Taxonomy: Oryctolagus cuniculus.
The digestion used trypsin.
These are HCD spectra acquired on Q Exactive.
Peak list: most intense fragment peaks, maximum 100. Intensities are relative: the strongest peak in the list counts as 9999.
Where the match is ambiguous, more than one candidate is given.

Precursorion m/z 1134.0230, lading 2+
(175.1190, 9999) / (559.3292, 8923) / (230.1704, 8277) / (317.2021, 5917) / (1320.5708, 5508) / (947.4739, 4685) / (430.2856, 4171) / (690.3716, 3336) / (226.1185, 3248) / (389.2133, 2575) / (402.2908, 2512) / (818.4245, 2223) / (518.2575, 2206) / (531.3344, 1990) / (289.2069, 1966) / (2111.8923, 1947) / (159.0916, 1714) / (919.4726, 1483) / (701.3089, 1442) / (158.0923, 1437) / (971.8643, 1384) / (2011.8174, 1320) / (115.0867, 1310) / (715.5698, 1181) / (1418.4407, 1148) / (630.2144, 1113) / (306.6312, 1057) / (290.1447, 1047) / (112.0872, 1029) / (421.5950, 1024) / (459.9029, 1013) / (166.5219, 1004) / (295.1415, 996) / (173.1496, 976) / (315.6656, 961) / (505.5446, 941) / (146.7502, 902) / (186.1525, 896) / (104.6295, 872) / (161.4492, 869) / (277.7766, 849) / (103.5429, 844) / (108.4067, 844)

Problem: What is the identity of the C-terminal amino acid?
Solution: Arginine, written R.

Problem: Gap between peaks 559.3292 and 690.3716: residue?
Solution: They sit 131.0424 apart, and that matches methionine (M) (residue mass 131.0405).

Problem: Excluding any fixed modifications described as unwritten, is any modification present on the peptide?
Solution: Yes, specifically a TMT 6/10/11-plex tag on the N-terminus and methylthio (MMTS) blocking on C10.

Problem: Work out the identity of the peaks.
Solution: {"175.1190": "y1 +R", "290.1447": "y2 +D", "389.2133": "y3 +V", "518.2575": "y4 +E", "1320.5708": "y10", "317.2021": "b1 +[TMT6plex]-S", "430.2856": "b2 +L", "559.3292": "b3 +E", "690.3716": "b4 +M", "818.4245": "b5 +Q", "947.4739": "b6 +E", "158.0923": "y1-NH3", "289.2069": "a1", "402.2908": "a2", "531.3344": "a3", "919.4726": "a6", "226.1185": "int. PQ", "112.0872": "imm(R-NH3)", "159.0916": "imm(W)", "230.1704": "cleaved tag"}

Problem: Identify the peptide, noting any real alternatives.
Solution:
  [TMT6plex]-SLEMQEPQWC[Methylthio]LEEVDR, 0.99

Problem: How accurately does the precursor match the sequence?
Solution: Since the calculated m/z is 1134.0208, the error works out to +1.9 ppm.